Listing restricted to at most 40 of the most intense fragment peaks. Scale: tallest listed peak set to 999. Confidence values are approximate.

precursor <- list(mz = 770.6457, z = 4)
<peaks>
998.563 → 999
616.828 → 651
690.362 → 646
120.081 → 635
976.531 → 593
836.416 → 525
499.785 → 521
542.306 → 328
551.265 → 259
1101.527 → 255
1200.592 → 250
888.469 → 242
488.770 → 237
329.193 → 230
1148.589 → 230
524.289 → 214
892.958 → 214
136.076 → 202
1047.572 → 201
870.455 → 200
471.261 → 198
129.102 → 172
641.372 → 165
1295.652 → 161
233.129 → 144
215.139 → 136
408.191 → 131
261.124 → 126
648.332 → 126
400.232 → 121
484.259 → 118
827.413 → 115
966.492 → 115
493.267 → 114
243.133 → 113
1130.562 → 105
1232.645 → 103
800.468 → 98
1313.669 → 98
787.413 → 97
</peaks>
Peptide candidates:
* EISKETVTPYFIEYFGQAPTHVAAAPGR (99%)
Theoretical neutral mass: 3078.5451 Da; Precursor error: +2.8 ppm; Species: Akkermansia muciniphila; Order not fixed by the main ion series: E1-I2, S3-V7, E13-Y14, G16-Q17, P19-H21, P26-R28
Annotation:
y3: 329.193
y4: 400.232
y6: 542.306
y7: 641.372
y10: 976.531
y10++: 488.770
y11: 1047.572
y11++: 524.289
y13: 1232.645
y13++: 616.828
y14++: 690.362
y16++: 836.416
y17++: 892.958
y18++: 966.492
b2: 243.133
b7: 787.413
b8: 888.469
b9++: 493.267
b10: 1148.589
b11: 1295.652
b11++: 648.332
y16-H2O++: 827.413
b8-H2O: 870.455
b9-H2O++: 484.259
b10-H2O: 1130.562
a2: 215.139
int(PY-CO): 233.129
int(PY): 261.124
int(PYF): 408.191
imm F: 120.081
imm Y: 136.076
Likely also present: LGDNVKMEVDVIPTGNLLIDR [z=3] - y7 800.468, y9 998.563, b10 1101.527, b11 1200.592, b12 1313.669

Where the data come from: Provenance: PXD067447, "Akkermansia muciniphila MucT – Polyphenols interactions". organism=Akkermansia muciniphila ATCC BAA-835. The sample: strain: MucT (ATCC BAA-835); material: cells; medium: basal medium; treatment: vehicle control; time: 12 h. Digestion: trypsin. The mass spectrometer used was Orbitrap Exploris 480, with HCD as the fragmentation method.